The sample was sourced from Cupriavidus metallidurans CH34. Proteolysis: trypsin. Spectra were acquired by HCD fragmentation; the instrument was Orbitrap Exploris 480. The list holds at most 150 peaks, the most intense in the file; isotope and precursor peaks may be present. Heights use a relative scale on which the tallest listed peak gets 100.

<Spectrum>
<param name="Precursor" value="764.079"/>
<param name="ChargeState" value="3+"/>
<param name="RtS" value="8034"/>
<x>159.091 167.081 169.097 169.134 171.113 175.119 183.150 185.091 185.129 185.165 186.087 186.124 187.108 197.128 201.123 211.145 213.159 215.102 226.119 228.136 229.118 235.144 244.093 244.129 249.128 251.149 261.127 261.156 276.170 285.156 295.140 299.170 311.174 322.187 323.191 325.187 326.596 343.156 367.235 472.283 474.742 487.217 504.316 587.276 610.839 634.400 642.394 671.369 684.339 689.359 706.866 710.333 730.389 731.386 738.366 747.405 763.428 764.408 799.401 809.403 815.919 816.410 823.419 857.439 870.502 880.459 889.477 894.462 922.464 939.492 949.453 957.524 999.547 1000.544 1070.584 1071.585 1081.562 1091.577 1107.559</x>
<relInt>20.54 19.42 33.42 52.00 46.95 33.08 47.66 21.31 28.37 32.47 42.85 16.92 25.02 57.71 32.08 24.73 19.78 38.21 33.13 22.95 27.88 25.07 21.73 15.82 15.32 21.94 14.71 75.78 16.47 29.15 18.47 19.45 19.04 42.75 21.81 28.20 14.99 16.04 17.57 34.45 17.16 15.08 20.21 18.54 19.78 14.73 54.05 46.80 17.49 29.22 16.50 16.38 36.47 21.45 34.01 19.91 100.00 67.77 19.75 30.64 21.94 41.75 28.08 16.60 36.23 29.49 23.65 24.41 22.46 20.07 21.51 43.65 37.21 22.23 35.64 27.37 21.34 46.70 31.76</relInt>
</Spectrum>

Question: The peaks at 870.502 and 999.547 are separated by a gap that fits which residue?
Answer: The gap amounts to 129.045; the matching residue is glutamate (E) at residue mass 129.043.

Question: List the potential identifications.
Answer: {"LAPHISGM(+15.99)VANLAEDLGLPVTR": "98%"}

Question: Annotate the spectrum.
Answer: 642.394 -> y6, 816.410 -> b16-NH3++, 999.547 -> y9, 870.502 -> y8, 1070.584 -> y10, 472.283 -> y4, 175.119 -> y1, 1107.559 -> b11, 285.156 -> internal VAN, 185.129 -> b2, 823.419 -> b8, 1071.585 -> y10 iso1, 228.136 -> y4-NH3++, 1000.544 -> y9 iso1, 815.919 -> b16-H2O++, 299.170 -> internal ANL, 367.235 -> internal GLPV, 276.170 -> y2

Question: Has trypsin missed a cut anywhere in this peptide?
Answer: None present.